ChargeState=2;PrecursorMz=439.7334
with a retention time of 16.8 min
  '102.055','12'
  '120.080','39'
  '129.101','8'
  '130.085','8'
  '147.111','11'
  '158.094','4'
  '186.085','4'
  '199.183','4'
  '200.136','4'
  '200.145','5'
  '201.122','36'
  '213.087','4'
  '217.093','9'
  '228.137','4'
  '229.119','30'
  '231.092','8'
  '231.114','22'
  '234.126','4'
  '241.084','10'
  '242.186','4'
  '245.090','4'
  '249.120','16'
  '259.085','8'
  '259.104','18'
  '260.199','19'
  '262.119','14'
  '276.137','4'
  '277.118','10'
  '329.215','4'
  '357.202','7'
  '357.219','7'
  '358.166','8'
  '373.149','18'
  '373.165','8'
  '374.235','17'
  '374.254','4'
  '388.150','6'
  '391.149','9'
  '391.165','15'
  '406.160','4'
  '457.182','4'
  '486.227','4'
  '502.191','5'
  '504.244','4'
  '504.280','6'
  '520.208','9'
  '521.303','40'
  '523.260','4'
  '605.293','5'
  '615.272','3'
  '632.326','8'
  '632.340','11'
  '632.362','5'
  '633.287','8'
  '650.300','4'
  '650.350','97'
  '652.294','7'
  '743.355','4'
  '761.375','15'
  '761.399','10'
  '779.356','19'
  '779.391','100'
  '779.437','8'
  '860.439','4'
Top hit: VEEFNLK (confidence 99%)
Formula: C40H63N9O13
Calculated mass: 877.4545 Da
Matched intensity: 62%
Bonds covered: 6 of 6
Observed mass: 877.452 Da
Ion assignments: y1 147.111; y2 260.199; y3 374.235; y4 521.303; y5 650.350; y6 779.391; b2 229.119; b3 358.166; y1-H2O 129.101; y1-NH3 130.085; y2-H2O 242.186; y3-NH3 357.219; y4-NH3 504.280; y5-H2O 632.340; y6-H2O 761.375; a2 201.122; FN internal 262.119; EF internal 277.118; EEF-H2O internal 388.150; EEF internal 406.160; EFNL internal 504.244; imm(E) 102.055; imm(F) 120.080

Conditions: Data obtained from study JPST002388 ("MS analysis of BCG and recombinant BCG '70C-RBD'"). Conditions of this sample: organism: Mycobacterium bovis BCG; medium: Sauton medium; extract: SDS-PAGE gel band, in-gel trypsin digest. The sample was digested using trypsin. The measurements were made on TripleTOF 5600.